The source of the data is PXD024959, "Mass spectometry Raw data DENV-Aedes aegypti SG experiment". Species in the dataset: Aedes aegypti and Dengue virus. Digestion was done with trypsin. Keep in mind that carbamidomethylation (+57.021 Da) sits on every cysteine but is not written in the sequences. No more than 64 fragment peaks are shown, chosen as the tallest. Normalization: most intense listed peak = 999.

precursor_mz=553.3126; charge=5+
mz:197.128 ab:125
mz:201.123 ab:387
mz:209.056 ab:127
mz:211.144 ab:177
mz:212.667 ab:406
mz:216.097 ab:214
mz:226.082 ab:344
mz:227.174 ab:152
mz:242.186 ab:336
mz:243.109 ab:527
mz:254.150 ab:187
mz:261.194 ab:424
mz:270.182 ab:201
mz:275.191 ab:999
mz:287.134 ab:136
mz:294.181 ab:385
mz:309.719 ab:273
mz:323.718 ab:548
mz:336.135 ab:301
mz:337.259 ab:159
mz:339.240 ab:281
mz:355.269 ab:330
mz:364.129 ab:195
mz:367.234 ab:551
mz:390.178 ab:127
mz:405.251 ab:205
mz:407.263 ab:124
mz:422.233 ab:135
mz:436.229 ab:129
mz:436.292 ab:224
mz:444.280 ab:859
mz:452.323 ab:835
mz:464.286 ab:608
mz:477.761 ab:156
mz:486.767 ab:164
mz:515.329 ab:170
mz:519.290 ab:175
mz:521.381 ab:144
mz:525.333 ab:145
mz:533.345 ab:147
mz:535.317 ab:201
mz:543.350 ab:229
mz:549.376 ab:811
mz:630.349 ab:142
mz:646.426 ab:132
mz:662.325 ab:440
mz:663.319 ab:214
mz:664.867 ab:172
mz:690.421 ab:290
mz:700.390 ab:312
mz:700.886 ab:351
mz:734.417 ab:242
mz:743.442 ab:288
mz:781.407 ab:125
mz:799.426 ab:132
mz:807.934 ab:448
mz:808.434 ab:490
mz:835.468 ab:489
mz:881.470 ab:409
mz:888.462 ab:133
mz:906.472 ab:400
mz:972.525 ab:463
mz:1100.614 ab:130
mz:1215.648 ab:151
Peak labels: y2 +FK = 294.181, y3 +L = 407.263, y4 +Q = 535.317, y6 +AQ = 734.417, y7 +T = 835.468, y8 +H = 972.525, y8++ = 486.767, y9 +K = 1100.614, y10 +D = 1215.648, y11++ +L = 664.867, y12++ +A = 700.390, y14++ +SQ = 807.934, y15++ +F = 881.470, b2 +LK = 242.186, b3 +I = 355.269, b4 +P = 452.323, b5 +P = 549.376, b5++ = 275.191, b6 +P = 646.426, b6++ = 323.718, y8-H2O++ = 477.761, y14-NH3++ = 799.426, b3-H2O = 337.259, a5 = 521.381, int. IP = 211.144, int. SQ = 216.097, int. NQ = 243.109, int. SQA = 287.134, int. KIP = 339.240, int. NQF = 390.178, int. IPPP = 405.251, int. KIPP = 436.292, int. PPPIN = 519.290, y12++ iso1 = 700.886, y14++ iso1 = 808.434
Best hit: LKIPPPINQFSQALDKHTAQQLFK
Match probability: 99%
Modifications: none
Chemical formula: C128H204N34O34
Monoisotopic mass: 2761.5279 Da
Mass error: -0.5 ppm
Share of listed intensity explained: 58%
Bond coverage: 17 of 23
Neutral mass: 2761.527 Da
Stretches of unproven order: L1-K2, I7-Q9, S11-Q12, A19-Q20, F23-K24